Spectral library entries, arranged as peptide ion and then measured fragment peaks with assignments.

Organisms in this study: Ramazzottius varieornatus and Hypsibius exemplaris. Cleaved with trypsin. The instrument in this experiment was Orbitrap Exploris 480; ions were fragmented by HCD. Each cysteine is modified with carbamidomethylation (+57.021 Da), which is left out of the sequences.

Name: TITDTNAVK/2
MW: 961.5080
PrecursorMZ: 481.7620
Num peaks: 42
101.0710 7
102.0553 1
110.0715 4
129.1025 2 y1-18
130.0862 3 y1-17
142.1226 2
143.1178 2
147.1126 4 y1
159.0757 1
169.1335 1
173.1286 2
187.1211 1
187.1268 1
187.1440 100 a2
215.1396 11 b2
217.0816 2 internal TD
223.1541 1
246.1817 3 y2
251.1499 1
255.1260 1
287.1362 2 internal TNA
317.2208 2 y3
386.2050 1 internal TNAV
402.1629 2 internal DTNA
431.2638 2 y4
432.1766 1 internal TDTN
451.2356 2
472.7558 3 precursor-18^2+
475.2177 1
485.2002 3
486.1837 2
503.2094 9
532.3115 7 y5
585.2526 2
602.2820 3
647.3414 5 y6
704.3655 1
730.3782 1 y7-18
731.3568 2 y7-17
748.2079 1
748.3840 51 y7
748.5607 1
Probability: 99%

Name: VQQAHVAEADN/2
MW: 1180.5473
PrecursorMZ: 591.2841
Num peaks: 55
124.2671 6
129.1024 30
130.0862 11
133.0607 100 y1
147.1128 18
168.5441 6
195.0870 11
211.1084 15 b2-17
228.1339 30 b2
230.0764 15 y2-18
231.0607 20 y2-17
239.1132 8
248.0881 30 y2
261.1550 21
267.1096 10
281.2850 6
308.1711 8 internal AHV
332.6621 19
337.1628 8 internal QAH
387.6731 7
396.1778 7
398.2156 10
418.7097 8
419.2037 9
439.2036 11
467.2022 10
467.6926 9
468.1908 12
525.7537 9
527.2510 10
564.2888 25 b5
576.2662 12
584.9311 11
604.2615 9
623.2786 8
636.3110 8
652.2945 13
663.3572 37 b6
664.3406 11
665.3193 11
707.3727 7
734.4001 20 b7
755.8272 7
812.8391 10
818.3873 10
822.3632 13
863.4382 33 b8
919.3719 8
933.4099 10
934.4706 10 b9
935.4043 8
936.4095 10 y9-18
937.3985 13 y9-17
954.4370 13 y9
1049.4888 35 b10
Probability: 99%

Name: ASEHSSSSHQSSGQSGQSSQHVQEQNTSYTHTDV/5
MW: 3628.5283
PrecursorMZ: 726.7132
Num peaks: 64
425.1787 16 b4
453.2099 11 y4-18
455.6850 11 b9^2+
471.2207 28 y4
484.1973 9
489.5338 33
508.5431 13
510.7166 13 b10-18^2+
512.2064 10 b5
514.2154 10
519.7158 34 b10^2+
554.2473 12
563.2332 20 b11^2+
572.2657 31 y5
590.2526 14
597.7426 15 b12-18^2+
606.7476 11 b12^2+
626.2554 13 b13-18^2+
635.2584 28 b13^2+
643.7703 39
685.2892 17
694.2916 17
698.7947 11
699.2880 63 b14^2+
702.8049 11 y12-18^2+
703.0515 20
703.2972 18 y12-17^2+
703.9592 14
705.2842 11
717.3147 9 y6-18
720.1063 12
720.2997 13
723.3126 10 precursor-17^5+
723.5107 19 precursor-17^5+ isotope
723.7094 12 precursor-17^5+ 2nd isotope
723.9133 10 precursor-17^5+ 3rd isotope
733.7974 14 b15-18^2+
735.3280 42 y6
736.9805 15
742.8042 20 b15^2+
762.3124 17 b16-18^2+
762.8050 18 b16-17^2+
771.3174 19 b16^2+
771.8209 20 b16^2+ isotope
779.3383 22 b23^3+
796.3589 10
804.3522 18 y7-18
822.3617 100 y7
822.6789 42
835.3493 17 b17^2+
865.0358 12 b25^3+
865.3651 30 b25^3+ isotope
903.3778 17
905.3843 10
910.3637 15 b9
911.3796 9
923.4075 30 y8
972.4184 11 y17-17^2+
980.9367 12 y17^2+
1019.4357 10 y9-18
1020.4386 14 y9-17
1037.4502 23 y9
1038.4495 24 y9 isotope
1104.9702 10
Probability: 99%

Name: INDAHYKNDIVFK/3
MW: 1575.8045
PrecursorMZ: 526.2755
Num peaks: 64
157.0977 10
159.0913 19
183.1126 14
200.1400 6 a2
209.1042 9 internal AH
211.1078 11 b2-17
219.1493 8
228.1346 9 b2
230.0775 19 internal ND
260.1960 9
276.1706 13 y2-18
294.1815 100 y2
301.1205 6
324.1302 16 internal DAH
343.1605 11 b3
393.2501 23 y3
410.1797 10
421.1467 6
438.1745 24 internal NDAH
442.2340 5
479.7063 10
487.1961 5 internal DAHY
506.3311 14 y4
522.2506 8
536.2490 15 b9^2+
539.7894 5
571.7817 7
573.2424 6
582.3156 25 y9^2+
585.7816 8
595.7839 7
601.2368 16
617.8344 26 y10^2+
621.3624 9 y5
654.3238 8
675.3451 34 y11^2+
711.8365 50
715.3359 6
715.8486 5
723.3606 6 y12-18^2+
723.8569 37 y12-17^2+
729.3365 12
732.3679 100 y12^2+
735.4039 18 y6
737.8511 11
842.4246 5 b7
844.3663 6
863.5041 27 y7
870.4476 7
957.4512 6
958.3996 19
977.3964 16
1026.5663 37 y8
1043.4910 5 a9
1054.4670 6 b9-17
1056.5034 8
1071.4877 15 b9
1135.4852 7
1153.5284 8
1163.4467 16
1170.5525 24
1248.5762 5
1276.5510 8
1317.6283 6
Probability: 99%

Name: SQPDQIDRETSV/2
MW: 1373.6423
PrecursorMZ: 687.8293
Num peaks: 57
159.1127 1
164.0341 3
171.0761 1 internal TS-18
181.0609 19
185.0919 4 internal PD-28
188.1026 2 a2
189.0861 2 internal TS
198.0876 2 b2-18
199.0717 5 b2-17
205.1186 8 y2
213.0871 8 internal PD
216.0982 37 b2
230.1122 2
276.1692 1
341.1455 11 internal QPD
426.2317 1
427.7046 2
454.2282 2 internal PDQI
464.2276 1
469.2234 2
478.2304 7
503.7296 1
512.7359 5
521.7428 4
530.7485 2
562.7739 1
569.2595 2 internal PDQID
571.2791 4 y10-18^2+
580.2839 38 y10^2+
591.3123 6 y5
635.3073 2 y11-18^2+
706.3378 14 y6
725.3567 1 internal PDQIDR
819.4220 13 y7
854.3930 2
911.4363 1
917.4406 1
927.4459 1
929.4642 2 y8-18
930.4457 4 y8-17
931.4637 2
937.4407 1
947.4781 19 y8
955.4517 7
1024.4739 2
1042.4874 4
1045.4828 1 y9-17
1060.5098 3
1062.5092 17 y9
1069.4935 2 b9
1126.5239 1
1141.5442 3 y10-18
1142.5334 4 y10-17
1159.5598 100 y10
1160.8940 1
1170.5363 2 b10
1171.5631 1
Probability: 99%

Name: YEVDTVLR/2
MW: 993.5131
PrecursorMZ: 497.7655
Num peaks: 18
120.0800 4
133.0625 4
136.0757 100 Imm-Y
175.1184 8 y1
195.0425 3
202.0861 8
265.1189 54 a2
288.2033 6 y2
293.1134 41 b2
332.5472 4
337.5389 4
347.0170 4
488.3196 23 y4
603.3475 29 y5
702.4137 74 y6
813.4528 8 y7-18
831.4641 30 y7
832.4553 6
Probability: 85%